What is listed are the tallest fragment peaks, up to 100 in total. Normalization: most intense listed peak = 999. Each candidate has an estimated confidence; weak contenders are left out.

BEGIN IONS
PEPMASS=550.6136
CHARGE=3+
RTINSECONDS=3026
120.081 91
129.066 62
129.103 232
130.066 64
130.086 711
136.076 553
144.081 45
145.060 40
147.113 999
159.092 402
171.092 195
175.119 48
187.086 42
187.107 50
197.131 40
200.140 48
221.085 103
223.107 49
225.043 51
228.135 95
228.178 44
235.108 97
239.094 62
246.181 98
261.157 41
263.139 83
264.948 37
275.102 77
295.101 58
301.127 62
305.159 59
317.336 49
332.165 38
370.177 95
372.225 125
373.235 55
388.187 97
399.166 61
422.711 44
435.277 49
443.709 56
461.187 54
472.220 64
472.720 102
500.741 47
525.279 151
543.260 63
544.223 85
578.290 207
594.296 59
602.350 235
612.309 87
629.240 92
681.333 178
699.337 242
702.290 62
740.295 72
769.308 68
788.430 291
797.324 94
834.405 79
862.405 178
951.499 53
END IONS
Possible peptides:
1. GRPVDSSYWNIEVK (confidence 99%)
Mods: none | Chemical formula: C74H112N20O23 | Share of listed intensity explained: 62% | Backbone bonds with an ion: 7 of 13 | Protein: DNA, SC113 (AO090120000370, Q2U658) | Residues whose order the peaks leave open: G1-D5, N10-E12
Fragment assignments: y1-H2O 129.103, y1-NH3 130.086, imm(Y) 136.076, y1 147.113, imm(W) 159.092, NI-CO internal 200.140, NI internal 228.135, y2 246.181, b5²⁺ 263.139, WN internal 301.127, b5 525.279, WNIE internal 543.260, b6-H2O 594.296, y5 602.350, b6 612.309, b7-H2O 681.333, b7 699.337, y6 788.430, a8 834.405, b8 862.405, y7 951.499

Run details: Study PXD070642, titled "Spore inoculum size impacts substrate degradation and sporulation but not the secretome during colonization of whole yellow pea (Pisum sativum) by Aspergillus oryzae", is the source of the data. Organisms in this study: Lathyrus oleraceus and Aspergillus oryzae RIB40. Proteins were proteolysed with trypsin. Spectra were acquired on Orbitrap Exploris 480.